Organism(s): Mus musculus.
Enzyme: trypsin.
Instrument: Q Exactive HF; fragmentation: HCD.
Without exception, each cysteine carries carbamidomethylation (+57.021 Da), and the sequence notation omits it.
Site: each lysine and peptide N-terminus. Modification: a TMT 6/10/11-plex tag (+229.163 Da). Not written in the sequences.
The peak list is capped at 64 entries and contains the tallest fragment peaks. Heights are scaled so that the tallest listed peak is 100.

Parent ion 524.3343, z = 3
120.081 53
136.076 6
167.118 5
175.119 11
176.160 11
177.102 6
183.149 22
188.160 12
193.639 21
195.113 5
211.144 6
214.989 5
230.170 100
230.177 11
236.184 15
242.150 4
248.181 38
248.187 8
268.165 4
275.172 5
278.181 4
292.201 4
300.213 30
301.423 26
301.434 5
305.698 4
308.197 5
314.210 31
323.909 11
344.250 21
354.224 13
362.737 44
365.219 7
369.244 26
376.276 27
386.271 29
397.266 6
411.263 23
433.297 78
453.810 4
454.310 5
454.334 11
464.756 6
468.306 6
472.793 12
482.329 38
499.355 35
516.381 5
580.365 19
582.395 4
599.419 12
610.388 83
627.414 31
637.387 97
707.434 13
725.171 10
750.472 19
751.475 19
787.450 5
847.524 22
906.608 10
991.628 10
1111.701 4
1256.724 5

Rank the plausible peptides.
RIQPPLGFGK (confident)

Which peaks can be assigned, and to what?
120.081 [imm F], 167.118 [internal PP-CO], 183.149 [internal PL-CO], 193.639 [b1²⁺], 195.113 [internal PP], 211.144 [internal PL], 230.170 [intact tag], 242.150 [internal IQ], 268.165 [internal PLG], 305.698 [b3-NH3²⁺], 308.197 [internal PPL], 314.210 [b3²⁺], 354.224 [b4-NH3²⁺], 362.737 [b4²⁺], 365.219 [internal PPLG], 376.276 [y1], 386.271 [b1], 411.263 [b5²⁺], 433.297 [y2], 472.793 [y7²⁺], 482.329 [b2-NH3], 499.355 [b2], 580.365 [y3], 599.419 [a3], 610.388 [b3-NH3], 627.414 [b3], 637.387 [y4], 707.434 [b4-NH3], 750.472 [y5], 847.524 [y6], 991.628 [b7]

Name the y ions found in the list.
y1, y2, y3, y4, y5, y6 and y7.

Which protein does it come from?
Voltage-dependent L-type calcium channel subunit alpha-1C (Cacna1c, Q01815), residues 1523 to 1532; it is shared, with other genes numbering 3.